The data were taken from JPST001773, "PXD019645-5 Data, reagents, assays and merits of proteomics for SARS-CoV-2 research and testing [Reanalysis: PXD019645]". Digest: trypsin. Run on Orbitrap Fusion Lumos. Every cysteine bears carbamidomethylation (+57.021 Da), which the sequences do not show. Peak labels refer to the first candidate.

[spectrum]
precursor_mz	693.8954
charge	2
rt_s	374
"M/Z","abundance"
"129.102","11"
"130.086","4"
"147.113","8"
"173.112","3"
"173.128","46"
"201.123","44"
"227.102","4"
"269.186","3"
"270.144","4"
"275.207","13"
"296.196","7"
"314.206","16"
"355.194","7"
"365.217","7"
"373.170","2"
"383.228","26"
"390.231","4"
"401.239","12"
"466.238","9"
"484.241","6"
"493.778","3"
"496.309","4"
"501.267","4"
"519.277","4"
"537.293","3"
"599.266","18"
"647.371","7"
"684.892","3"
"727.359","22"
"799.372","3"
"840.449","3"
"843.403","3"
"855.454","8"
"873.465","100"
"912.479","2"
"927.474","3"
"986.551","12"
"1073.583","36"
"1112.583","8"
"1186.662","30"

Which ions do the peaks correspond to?
y1 +K at 147.113, y2 +K at 275.207, y3 +D at 390.231, y4 +E at 519.277, y5 +K at 647.371, y7 +PE at 873.465, y8 +L at 986.551, y8^2 at 493.778, y9 +S at 1073.583, y9^2 at 537.293, y10 +L at 1186.662, b2 +SL at 201.123, b3 +L at 314.206, b4 +S at 401.239, b10 at 1112.583, y1-H2O at 129.102, y1-NH3 at 130.086, y4-H2O at 501.267, y7-H2O at 855.454, b3-H2O at 296.196, b4-H2O at 383.228, b5-H2O at 496.309, a2 at 173.128, parent-H2O^2 at 684.892, PE internal at 227.102, PEK internal at 355.194, KED internal at 373.170, PEKE internal at 484.241, PEKED internal at 599.266, PEKEDK internal at 727.359

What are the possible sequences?
SLLSLPEKEDKK
Assignment confidence: very strong, 99%

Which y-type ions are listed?
y1, y2, y3, y4, y5, y7, y8, y9 and y10.

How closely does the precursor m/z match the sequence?
By calculation the m/z is 693.8956, which means an error of -0.3 ppm.